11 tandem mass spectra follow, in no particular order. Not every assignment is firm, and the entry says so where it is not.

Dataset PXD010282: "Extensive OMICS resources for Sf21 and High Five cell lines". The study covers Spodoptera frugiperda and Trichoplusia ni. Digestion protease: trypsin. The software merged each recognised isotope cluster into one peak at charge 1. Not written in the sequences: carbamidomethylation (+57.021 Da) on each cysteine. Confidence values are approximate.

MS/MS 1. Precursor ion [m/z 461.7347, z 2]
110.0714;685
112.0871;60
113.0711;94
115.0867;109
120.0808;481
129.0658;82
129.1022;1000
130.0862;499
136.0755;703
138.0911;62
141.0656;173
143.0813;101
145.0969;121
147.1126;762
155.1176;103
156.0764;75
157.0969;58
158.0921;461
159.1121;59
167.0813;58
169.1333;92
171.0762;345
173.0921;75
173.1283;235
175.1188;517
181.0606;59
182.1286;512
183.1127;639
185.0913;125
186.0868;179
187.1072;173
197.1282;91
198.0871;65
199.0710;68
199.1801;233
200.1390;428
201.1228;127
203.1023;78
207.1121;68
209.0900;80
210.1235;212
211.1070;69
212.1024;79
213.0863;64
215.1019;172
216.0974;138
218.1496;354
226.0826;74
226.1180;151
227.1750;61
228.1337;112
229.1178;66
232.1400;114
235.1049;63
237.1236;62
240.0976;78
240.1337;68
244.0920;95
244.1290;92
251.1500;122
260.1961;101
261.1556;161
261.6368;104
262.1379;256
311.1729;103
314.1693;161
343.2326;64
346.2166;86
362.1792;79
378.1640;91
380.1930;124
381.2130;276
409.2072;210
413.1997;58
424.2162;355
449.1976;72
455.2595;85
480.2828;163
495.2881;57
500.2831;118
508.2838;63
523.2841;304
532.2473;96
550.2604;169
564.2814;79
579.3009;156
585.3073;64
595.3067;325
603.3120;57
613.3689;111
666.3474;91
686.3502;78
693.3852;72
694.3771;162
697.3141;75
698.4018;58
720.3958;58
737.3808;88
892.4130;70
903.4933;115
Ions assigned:
* 120.0808 = Imm-F
* 129.1022 = y1-H2O
* 130.0862 = y1-NH3
* 147.1126 = y1
* 158.0921 = a2
* 186.0868 = b2
* 240.0976 = b3-NH3
* 244.1290 = y2-H2O
* 262.1379 = y2
* 409.2072 = y3
* 595.3067 = y5
* 666.3474 = y6
* 737.3808 = y7
Suggested sequence: NAAASVFDK
Certainty: 98%
Formula: C40H63N11O14; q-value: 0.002

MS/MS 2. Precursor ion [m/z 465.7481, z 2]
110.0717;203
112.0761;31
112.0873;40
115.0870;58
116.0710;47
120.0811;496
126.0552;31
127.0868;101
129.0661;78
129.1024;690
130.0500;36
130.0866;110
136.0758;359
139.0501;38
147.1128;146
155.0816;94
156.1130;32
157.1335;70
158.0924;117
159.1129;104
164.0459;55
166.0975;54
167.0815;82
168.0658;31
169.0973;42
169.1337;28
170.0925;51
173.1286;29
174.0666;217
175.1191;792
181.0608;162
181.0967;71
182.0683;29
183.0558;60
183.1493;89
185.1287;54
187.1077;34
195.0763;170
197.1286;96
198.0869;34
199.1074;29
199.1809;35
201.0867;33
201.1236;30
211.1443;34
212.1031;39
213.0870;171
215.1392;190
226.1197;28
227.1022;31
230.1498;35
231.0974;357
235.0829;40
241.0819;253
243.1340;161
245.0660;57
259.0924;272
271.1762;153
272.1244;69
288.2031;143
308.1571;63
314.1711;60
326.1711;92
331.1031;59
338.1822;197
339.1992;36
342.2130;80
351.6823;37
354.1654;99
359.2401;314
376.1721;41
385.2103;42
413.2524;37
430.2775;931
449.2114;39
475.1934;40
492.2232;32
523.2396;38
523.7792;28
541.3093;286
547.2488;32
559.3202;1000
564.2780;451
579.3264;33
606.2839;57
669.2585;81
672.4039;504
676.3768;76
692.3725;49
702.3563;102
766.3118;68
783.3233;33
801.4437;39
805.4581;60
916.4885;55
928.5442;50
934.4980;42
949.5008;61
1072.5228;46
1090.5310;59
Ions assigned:
* 112.0873 = Imm-R-NH3
* 157.1335 = internal AI-CO
* 158.0924 = y1-NH3
* 175.1191 = y1
* 185.1287 = internal AI
* 201.0867 = internal EA
* 215.1392 = internal EI-CO
* 231.0974 = a2
* 241.0819 = b2-H2O
* 243.1340 = internal EI
* 259.0924 = b2
* 271.1762 = y2-NH3
* 272.1244 = internal EAA
* 288.2031 = y2
* 314.1711 = internal IEA
* 342.2130 = y3-NH3
* 354.1654 = b3-H2O
* 359.2401 = y3
* 385.2103 = internal IEAA
* 413.2524 = y4-NH3
* 430.2775 = y4
* 541.3093 = y5-H2O
* 559.3202 = y5
* 672.4039 = y6
* 801.4437 = y7
Suggested sequence: EEIEAAIR
Certainty: 99%
Formula: C39H67N11O15; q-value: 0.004; Protein match: Acyl-CoA Delta-9 desaturase (LOC118264952, A0A2H1V8Q0)

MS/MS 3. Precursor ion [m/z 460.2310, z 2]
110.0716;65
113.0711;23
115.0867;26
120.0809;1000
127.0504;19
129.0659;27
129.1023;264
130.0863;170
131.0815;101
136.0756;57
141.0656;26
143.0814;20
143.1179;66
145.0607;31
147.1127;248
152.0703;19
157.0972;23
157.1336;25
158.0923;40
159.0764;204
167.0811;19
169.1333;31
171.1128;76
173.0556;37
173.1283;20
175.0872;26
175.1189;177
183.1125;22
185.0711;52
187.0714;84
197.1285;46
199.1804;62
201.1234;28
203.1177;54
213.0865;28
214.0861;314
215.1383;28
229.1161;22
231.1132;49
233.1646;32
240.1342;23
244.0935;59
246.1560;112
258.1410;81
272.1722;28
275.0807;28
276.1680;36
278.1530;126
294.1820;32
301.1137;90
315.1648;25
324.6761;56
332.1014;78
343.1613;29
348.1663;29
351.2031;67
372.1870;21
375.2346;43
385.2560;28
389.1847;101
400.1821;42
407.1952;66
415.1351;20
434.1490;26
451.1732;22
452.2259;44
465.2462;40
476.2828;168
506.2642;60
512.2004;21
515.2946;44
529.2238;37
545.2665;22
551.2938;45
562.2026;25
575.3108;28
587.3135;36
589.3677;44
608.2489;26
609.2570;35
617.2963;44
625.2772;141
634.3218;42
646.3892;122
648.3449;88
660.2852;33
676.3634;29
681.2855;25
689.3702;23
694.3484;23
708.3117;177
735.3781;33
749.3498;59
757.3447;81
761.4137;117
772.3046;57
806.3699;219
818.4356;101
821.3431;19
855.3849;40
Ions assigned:
* 129.1023 = y1-H2O
* 130.0863 = y1-NH3
* 143.1179 = a2
* 147.1127 = y1
* 171.1128 = b2
* 278.1530 = y2
* 301.1137 = internal GDQ
* 343.1613 = internal DQV
* 389.1847 = y3-H2O
* 400.1821 = internal GDQV
* 407.1952 = y3
* 506.2642 = y4
* 617.2963 = y5-NH3
* 625.2772 = b6-NH3
* 634.3218 = y5
* 749.3498 = y6
* 806.3699 = y7
Suggested sequence: LGDQVEMK
Certainty: 99%
Formula: C38H66N10O14S; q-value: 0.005; Protein match: Thyroid receptor-interacting protein 11-like isoform X1 (LOC118276679, A0A9R0F092)

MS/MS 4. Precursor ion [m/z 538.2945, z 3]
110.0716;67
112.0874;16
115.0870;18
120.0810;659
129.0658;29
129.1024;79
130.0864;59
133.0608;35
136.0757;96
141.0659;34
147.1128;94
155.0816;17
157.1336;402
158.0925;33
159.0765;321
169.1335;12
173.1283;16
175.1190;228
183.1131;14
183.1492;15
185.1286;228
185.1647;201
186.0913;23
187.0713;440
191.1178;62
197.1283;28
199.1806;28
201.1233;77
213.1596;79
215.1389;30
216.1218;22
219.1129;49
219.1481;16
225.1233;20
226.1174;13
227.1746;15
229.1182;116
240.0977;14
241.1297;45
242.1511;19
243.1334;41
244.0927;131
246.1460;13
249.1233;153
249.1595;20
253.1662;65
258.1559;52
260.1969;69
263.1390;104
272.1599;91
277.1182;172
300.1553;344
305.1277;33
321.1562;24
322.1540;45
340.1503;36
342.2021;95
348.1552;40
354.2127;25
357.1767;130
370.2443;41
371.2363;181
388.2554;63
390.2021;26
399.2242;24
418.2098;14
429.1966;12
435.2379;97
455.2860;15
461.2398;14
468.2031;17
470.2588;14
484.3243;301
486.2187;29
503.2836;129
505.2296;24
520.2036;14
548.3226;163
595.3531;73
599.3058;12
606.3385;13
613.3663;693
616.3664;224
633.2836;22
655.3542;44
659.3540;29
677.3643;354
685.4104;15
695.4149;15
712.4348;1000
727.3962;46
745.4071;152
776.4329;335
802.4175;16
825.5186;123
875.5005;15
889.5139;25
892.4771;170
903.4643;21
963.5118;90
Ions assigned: none made
Suggested sequence: no reliable match

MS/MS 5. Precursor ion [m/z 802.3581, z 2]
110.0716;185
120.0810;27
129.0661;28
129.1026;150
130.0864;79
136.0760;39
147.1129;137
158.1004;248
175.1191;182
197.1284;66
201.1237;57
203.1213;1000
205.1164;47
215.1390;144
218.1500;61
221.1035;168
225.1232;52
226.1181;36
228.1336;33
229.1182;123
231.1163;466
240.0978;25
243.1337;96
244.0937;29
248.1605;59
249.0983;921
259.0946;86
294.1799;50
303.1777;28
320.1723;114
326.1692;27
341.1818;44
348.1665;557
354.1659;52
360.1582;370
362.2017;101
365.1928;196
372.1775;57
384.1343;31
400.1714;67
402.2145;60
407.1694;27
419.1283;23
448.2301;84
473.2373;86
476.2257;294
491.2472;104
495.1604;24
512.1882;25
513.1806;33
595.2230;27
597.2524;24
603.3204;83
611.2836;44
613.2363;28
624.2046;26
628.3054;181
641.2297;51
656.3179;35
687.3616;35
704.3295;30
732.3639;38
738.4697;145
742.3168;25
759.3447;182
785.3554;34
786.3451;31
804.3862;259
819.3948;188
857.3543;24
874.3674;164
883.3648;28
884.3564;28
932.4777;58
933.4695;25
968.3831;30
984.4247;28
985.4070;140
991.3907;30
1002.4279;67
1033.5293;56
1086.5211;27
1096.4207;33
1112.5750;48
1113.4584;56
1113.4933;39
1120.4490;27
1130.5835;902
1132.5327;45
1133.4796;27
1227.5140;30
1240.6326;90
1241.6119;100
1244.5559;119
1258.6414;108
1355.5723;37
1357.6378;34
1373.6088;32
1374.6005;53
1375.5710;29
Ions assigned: none made
Suggested sequence: none found

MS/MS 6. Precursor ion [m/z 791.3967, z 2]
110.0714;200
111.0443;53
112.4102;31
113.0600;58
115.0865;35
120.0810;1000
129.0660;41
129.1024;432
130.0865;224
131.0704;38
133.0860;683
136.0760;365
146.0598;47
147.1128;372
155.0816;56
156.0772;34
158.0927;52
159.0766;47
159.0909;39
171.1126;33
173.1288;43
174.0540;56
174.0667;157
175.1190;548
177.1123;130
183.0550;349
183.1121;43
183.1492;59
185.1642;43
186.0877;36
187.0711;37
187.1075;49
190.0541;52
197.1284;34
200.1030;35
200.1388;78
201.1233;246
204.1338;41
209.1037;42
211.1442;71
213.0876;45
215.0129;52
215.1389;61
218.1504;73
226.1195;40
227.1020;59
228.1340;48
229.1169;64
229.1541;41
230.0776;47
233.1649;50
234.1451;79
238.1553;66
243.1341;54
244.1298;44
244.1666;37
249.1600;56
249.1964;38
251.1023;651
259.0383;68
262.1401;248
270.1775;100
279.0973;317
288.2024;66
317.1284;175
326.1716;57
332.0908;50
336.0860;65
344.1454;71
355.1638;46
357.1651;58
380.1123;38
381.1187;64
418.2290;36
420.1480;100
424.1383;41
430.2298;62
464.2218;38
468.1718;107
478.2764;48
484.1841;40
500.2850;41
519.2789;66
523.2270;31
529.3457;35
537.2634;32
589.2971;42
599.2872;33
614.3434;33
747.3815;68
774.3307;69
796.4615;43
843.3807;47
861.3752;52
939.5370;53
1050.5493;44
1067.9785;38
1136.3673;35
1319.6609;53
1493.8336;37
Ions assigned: none made
Suggested sequence: no reliable match

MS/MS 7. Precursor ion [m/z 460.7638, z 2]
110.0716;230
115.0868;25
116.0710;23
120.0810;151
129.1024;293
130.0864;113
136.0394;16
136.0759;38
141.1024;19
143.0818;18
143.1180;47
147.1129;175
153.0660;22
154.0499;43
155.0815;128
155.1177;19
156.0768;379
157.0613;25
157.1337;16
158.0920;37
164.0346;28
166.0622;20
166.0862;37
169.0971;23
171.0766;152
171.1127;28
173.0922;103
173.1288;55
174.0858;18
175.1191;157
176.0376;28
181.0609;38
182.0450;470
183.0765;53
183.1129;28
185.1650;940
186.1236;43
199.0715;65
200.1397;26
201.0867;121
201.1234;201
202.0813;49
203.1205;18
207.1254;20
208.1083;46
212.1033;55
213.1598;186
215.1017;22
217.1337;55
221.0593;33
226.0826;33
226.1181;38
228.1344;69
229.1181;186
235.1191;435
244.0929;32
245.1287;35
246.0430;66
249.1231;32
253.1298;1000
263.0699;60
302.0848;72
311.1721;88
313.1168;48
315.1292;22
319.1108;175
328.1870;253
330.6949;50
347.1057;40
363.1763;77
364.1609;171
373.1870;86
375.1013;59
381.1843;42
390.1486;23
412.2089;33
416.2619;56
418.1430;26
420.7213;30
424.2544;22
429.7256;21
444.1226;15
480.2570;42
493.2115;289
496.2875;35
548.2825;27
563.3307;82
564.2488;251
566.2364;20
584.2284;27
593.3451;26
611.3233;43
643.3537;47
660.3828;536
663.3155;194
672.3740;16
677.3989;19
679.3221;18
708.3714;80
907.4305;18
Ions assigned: none made
Suggested sequence: unknown

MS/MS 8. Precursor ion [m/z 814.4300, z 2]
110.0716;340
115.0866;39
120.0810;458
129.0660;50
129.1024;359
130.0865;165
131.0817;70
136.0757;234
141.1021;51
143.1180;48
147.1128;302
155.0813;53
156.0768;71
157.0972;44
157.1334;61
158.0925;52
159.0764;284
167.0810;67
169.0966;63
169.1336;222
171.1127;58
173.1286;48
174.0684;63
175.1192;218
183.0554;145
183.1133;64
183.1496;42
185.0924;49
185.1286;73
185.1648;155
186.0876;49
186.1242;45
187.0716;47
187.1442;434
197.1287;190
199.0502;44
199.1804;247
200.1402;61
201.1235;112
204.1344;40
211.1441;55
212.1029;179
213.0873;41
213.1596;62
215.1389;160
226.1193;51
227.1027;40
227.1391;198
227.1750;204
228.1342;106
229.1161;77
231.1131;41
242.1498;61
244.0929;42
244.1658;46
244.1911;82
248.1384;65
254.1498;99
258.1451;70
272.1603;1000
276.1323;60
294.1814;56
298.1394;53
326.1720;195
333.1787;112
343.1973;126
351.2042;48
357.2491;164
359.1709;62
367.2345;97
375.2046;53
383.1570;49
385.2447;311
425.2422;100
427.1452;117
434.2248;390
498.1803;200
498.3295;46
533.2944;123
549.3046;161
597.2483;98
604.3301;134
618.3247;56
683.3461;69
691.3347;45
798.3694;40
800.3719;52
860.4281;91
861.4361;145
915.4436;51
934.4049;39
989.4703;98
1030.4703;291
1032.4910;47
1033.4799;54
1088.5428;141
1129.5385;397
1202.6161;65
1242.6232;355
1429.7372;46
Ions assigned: none made
Suggested sequence: unknown

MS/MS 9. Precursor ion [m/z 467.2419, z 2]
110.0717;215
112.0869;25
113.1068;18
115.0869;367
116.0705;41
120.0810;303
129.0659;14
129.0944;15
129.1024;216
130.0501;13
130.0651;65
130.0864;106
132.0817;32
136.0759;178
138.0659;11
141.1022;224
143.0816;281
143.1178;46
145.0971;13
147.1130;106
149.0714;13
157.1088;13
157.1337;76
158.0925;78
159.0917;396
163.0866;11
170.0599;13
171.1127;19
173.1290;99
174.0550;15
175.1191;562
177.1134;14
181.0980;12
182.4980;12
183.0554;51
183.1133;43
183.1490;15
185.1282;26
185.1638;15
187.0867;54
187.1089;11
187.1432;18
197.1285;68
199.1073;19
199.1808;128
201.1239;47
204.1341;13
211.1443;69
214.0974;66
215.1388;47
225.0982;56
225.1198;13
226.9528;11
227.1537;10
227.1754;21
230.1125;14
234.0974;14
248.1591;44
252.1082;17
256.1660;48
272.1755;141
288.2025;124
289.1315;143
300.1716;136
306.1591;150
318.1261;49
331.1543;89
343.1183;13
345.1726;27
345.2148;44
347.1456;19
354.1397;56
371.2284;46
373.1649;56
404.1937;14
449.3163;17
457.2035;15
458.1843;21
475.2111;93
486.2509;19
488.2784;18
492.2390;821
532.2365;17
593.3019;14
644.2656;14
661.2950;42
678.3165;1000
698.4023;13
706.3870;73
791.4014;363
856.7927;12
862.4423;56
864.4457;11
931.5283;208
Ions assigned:
* 112.0869 = Imm-R-NH3
* 115.0869 = a2
* 143.0816 = b2
* 157.1088 = y1-H2O
* 157.1337 = internal AL-CO
* 158.0925 = y1-NH3
* 159.0917 = Imm-W
* 175.1191 = y1
* 185.1282 = internal AL
* 256.1660 = b3
* 272.1755 = internal LW-CO
* 289.1315 = y2-NH3
* 300.1716 = internal LW
* 306.1591 = y2
* 318.1261 = internal WM
* 345.1726 = internal WW-CO
* 373.1649 = internal WW
* 475.2111 = y3-NH3
* 486.2509 = internal LWW
* 492.2390 = y3
* 661.2950 = y4-NH3
* 678.3165 = y4
* 791.4014 = y5
* 862.4423 = y6
Suggested sequence: AALWWMR
Certainty: 95%
Formula: C45H64N12O8S; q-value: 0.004

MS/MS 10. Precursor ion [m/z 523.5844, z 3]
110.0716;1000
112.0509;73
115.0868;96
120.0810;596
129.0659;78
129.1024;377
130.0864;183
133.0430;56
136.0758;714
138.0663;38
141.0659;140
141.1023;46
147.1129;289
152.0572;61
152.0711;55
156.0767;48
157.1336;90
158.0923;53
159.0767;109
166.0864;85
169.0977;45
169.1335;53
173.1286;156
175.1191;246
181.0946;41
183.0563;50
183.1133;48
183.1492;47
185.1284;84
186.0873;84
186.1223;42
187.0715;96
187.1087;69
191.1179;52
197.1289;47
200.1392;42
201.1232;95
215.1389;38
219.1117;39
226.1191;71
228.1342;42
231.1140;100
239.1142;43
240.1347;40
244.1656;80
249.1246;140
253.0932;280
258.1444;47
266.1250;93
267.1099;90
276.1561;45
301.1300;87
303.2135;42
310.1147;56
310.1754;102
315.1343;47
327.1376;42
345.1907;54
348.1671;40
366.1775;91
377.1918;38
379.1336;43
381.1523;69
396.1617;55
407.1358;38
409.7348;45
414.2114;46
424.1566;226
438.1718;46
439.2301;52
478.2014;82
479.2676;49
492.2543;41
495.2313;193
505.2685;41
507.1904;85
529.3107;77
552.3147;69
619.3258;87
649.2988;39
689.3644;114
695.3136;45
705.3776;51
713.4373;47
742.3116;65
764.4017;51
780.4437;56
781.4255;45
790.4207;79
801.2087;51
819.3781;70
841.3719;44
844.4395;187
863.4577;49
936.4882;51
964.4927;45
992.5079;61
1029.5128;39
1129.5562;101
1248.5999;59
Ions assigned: none made
Suggested sequence: unknown

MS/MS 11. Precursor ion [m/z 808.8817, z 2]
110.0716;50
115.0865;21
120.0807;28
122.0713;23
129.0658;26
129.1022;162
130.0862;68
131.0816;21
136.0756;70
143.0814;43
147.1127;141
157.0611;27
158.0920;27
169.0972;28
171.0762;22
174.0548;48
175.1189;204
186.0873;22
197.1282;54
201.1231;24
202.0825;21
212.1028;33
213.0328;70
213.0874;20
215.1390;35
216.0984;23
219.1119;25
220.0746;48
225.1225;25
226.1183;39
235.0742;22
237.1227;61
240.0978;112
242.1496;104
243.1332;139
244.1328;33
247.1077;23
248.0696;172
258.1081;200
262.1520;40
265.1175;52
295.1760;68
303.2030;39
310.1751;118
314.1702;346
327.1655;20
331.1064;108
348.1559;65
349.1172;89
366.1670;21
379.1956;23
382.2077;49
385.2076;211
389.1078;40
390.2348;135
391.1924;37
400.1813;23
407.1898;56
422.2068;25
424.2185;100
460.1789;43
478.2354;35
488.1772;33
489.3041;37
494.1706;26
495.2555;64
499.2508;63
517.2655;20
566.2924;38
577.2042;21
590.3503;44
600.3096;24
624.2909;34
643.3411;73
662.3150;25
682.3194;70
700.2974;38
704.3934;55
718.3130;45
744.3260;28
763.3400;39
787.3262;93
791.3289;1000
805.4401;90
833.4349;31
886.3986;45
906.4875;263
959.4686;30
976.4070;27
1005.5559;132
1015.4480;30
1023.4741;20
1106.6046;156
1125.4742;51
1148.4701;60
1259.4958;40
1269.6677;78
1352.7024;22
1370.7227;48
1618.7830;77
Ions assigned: none made
Suggested sequence: no peptide assigned